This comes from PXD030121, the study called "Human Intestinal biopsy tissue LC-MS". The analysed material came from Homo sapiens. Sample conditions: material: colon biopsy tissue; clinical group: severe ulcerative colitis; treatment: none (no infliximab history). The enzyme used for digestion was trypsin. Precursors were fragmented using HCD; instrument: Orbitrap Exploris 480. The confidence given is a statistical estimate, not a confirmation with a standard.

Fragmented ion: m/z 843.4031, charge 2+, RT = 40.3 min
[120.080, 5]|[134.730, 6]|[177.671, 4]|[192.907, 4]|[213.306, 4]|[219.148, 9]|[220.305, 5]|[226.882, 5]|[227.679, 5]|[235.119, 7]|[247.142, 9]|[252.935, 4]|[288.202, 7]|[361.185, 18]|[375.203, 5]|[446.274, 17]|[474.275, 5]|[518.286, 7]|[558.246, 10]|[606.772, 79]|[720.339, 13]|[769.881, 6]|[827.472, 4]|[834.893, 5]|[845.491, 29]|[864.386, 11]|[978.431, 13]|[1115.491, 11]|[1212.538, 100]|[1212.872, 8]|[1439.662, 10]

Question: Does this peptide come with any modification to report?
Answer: Yes, modified as follows: carbamidomethylation on C9.

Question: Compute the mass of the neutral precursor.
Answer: Take the m/z, subtract 1.00728, multiply what remains by 2, and you get 1684.792 Da.

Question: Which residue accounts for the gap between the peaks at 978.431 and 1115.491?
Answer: A gap of 137.060 fits histidine (H), residue mass 137.059.

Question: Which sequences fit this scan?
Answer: FVGGIPHNC(cam)GETELR (confidence 99%)

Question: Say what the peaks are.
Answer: y10 = 1212.538, y10++ = 606.772, b4 = 361.185, a5 = 446.274, y8 = 978.431, y13++ = 720.339, y9 = 1115.491, y7 = 864.386, y9++ = 558.246, y13 = 1439.662, a2 = 219.148, b2 = 247.142, y2 = 288.202, y4 = 518.286, internal-PH = 235.119, y14++ = 769.881, b5 = 474.275, immonium F = 120.080, parent-NH3++ = 834.893